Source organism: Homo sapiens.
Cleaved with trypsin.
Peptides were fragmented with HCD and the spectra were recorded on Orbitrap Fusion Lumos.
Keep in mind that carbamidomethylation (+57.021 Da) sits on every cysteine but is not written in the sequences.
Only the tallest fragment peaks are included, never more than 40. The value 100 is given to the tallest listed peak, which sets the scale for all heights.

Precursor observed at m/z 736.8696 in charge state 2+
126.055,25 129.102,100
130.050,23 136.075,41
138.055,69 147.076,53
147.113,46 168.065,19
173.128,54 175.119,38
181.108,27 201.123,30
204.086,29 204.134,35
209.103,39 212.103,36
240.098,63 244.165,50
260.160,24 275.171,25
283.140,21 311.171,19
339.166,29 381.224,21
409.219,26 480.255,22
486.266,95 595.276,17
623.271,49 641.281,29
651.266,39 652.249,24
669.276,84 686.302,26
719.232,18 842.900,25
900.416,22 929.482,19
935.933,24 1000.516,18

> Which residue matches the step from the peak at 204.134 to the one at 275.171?
Spacing 71.037 -> alanine (A), residue mass 71.037.

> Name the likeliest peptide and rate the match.
TVAHAGM(+15.99)VGFPNAGK
Reliability: firm

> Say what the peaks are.
129.102 y1-H2O, 147.113 y1, 173.128 a2, 201.123 b2, 204.134 y2, 244.165 a3, 275.171 y3, 283.140 int(PNA), 381.224 a4, 409.219 b4, 480.255 b5, 486.266 y5, 929.482 y10-CH4SO, 1000.516 y11-CH4SO

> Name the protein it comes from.
Mitochondrial ribosome-associated GTPase 2 (MTG2, Q9H4K7), residues 223 to 237.

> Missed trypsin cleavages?
No.

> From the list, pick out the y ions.
y1, y2, y3 and y5.

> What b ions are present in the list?
b2, b4 and b5.